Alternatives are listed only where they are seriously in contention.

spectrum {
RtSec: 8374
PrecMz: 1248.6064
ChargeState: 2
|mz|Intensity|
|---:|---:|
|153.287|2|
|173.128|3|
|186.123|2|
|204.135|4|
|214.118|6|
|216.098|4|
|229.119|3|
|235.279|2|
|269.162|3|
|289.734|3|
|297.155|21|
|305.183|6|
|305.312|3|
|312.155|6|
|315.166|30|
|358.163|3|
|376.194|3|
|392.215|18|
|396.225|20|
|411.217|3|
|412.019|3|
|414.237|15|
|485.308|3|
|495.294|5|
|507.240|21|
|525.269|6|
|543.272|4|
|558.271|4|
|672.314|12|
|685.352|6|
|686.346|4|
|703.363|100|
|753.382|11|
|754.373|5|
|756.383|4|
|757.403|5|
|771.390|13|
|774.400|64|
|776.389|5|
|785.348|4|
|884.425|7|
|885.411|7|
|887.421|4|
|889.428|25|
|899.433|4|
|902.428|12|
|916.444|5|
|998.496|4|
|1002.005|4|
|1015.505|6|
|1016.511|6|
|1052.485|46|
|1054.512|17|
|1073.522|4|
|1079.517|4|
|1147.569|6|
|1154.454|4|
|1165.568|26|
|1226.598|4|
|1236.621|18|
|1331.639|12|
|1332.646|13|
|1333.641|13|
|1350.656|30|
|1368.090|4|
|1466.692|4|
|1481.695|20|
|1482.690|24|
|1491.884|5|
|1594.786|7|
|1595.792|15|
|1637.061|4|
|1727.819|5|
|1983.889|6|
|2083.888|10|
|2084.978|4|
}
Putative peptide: VNTVVEEMLMNAIYDAPVDSTGK (0.99)
Elemental formula: C107H174N26O38S2; Calculated mass: 2495.1924 Da; Error: +2.4 ppm; Matched intensity: 79%; Bonds covered: 18 of 22; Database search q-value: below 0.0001; Neutral mass: 2495.198 Da
Assignments:
a2 186.123
y2 204.135
b2 214.118
internal NT 216.098
internal VE 229.119
b3-18 297.155
y3 305.183
internal PVD 312.155
b3 315.166
internal VEE 358.163
y4 392.215
b4-18 396.225
b4 414.237
b5-18 495.294
y5 507.240
y7-18 685.352
y7 703.363
b7-18 753.382
b7-17 754.373
y8-18 756.383
b7 771.390
y8 774.400
b8-18 884.425
b8-17 885.411
y9 889.428
b8 902.428
b9-17 998.496
b9 1015.505
b9 13C 1016.511
y10 1052.485
y11-18 1147.569
y11 1165.568
y12 1236.621
b12 1331.639
y13-18 1332.646
y13-17 1333.641
y13 1350.656
y14 1481.695
y14 13C 1482.690
y15 1594.786
y18 1983.889

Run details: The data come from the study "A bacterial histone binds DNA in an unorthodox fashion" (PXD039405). The sample: organism: Bdellovibrio bacteriovorus; material: cells; extract: whole cell extract; method: Q Exactive, HCD, 120 min gradient. The enzyme used for digestion was trypsin. Fragmentation technique: HCD.